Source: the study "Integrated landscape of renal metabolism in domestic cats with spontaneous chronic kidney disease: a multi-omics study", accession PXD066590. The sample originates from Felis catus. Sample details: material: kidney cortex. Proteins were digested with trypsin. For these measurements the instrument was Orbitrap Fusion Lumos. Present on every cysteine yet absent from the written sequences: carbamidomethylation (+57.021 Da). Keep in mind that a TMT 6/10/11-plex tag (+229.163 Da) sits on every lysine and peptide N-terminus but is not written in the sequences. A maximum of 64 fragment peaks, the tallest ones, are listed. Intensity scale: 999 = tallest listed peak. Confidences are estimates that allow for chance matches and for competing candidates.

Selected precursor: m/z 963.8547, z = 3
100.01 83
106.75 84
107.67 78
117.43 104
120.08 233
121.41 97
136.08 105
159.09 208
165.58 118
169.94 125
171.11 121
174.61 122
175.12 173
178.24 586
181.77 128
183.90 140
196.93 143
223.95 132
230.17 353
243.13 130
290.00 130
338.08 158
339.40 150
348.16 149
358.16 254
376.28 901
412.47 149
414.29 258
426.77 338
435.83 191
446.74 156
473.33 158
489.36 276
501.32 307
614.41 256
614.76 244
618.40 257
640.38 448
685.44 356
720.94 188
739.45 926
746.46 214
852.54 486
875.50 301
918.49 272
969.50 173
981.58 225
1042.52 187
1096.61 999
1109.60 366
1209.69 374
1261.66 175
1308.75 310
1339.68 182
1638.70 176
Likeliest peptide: LAPEVLEDLVQNTEFSEQELK
Posterior probability: 0.99
PTMs: only the fixed ones; Theoretical neutral mass: 2888.5425 Da; Share of listed intensity explained: 54%; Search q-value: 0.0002; Protein match: Hippocalcin-like protein 4 (HPCAL4, A0ABI8AHS7); Residues: 64-84; Species: Felis catus; Observed mass: 2888.542 Da; Residues the ladder does not order: L1-A2, P3-E4, Q11-N12, T13-E14, F15-S16
Labelled peaks:
ion	m/z
immonium F	120.08
intact tag	230.17
int. LE	243.13
int. LED	358.16
y1	376.28
b2	414.29
y2	489.36
y3	618.40
b4	640.38
b5	739.45
y4	746.46
b6	852.54
y5	875.50
b7	981.58
b8	1096.61
y7	1109.60
b9	1209.69
b10	1308.75
y9	1339.68